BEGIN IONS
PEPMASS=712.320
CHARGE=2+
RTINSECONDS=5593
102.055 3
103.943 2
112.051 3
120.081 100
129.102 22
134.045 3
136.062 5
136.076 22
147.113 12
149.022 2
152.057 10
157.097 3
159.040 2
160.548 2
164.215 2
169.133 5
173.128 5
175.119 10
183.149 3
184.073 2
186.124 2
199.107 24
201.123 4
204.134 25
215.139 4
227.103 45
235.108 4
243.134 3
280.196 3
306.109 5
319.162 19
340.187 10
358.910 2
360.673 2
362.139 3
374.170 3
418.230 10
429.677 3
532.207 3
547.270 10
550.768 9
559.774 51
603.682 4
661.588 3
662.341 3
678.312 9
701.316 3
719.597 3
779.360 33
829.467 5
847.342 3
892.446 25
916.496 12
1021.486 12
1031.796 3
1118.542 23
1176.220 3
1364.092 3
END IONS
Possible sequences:
1. [+43.0058]-DFPELTMEVDGK (99%)
Modifications: carbamylation on the N-terminus
Chemical formula: C61H94N14O23S
Calculated monoisotopic mass: 1422.6337 Da
Intensity explained: 77%
From protein: V-type proton ATPase catalytic subunit A (ATP6V1A, P38606)
Protein's organism: Homo sapiens
Residues the ladder does not order: none
Fragment assignments:
147.113	y1 +K
204.134	y2 +G
319.162	y3 +D
418.230	y4 +V
547.270	y5 +E
678.312	y6 +M
779.360	y7 +T
892.446	y8 +L
1021.486	y9 +E
1118.542	y10 +P
559.774	y10 2+
159.040	b1 +[+43.0058]-D
306.109	b2 +F
532.207	b4 +PE
129.102	y1-H2O
186.124	y2-H2O
550.768	y10-H2O 2+
199.107	int. PE-CO
215.139	int. LT
227.103	int. PE
243.134	int. EL
340.187	int. PEL
362.139	int. TME
374.170	int. FPE
701.316	int. PELTME
102.055	immonium E
120.081	immonium F

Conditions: Biological source: Homo sapiens. Tissue lysis, tryptic digestion, phosphopeptide enrichment, LC-MS/MS on a Q Exactive. Sample conditions: method: Q Exactive. The proteins had been digested by trypsin. Peptide fragmentation: HCD.